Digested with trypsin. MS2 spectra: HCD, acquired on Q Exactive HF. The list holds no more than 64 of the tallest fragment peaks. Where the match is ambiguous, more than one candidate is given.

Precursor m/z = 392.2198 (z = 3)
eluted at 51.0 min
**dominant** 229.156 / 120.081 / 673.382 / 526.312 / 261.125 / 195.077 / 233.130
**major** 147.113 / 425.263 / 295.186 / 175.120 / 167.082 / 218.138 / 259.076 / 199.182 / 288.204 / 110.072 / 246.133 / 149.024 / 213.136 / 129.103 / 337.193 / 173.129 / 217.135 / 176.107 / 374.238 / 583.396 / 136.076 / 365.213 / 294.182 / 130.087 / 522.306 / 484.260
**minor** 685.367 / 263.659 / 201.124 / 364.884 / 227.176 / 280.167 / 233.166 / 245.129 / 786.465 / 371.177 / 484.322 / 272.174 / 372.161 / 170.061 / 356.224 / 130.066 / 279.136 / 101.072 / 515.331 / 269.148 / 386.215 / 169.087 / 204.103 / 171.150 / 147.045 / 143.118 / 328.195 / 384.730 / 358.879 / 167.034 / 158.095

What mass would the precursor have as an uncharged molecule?
1173.638 Da. Working: subtract the proton mass 1.00728 from the m/z, then multiply by 3.

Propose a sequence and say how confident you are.
QM(+15.99)LLFTHIR, probability 0.99

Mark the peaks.
175.120	y1
288.204	y2
425.263	y3
213.136	y3++
526.312	y4
263.659	y4++
673.382	y5
337.193	y5++
786.465	y6
158.095	y1-NH3
384.730	y6-H2O++
259.076	b2-NH3
371.177	b3-H2O
372.161	b3-NH3
484.260	b4-H2O
101.072	a1
386.215	parent-H2O+++
110.072	immonium H
120.081	immonium F

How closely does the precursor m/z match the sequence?
The theoretical value, m/z 392.2182, yields a relative error of +4.0 ppm.

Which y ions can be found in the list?
y1, y2, y3, y4, y5 and y6.

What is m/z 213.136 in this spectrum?
m/z 213.136: y3++, the last 3 residues (HIR), charge 2+.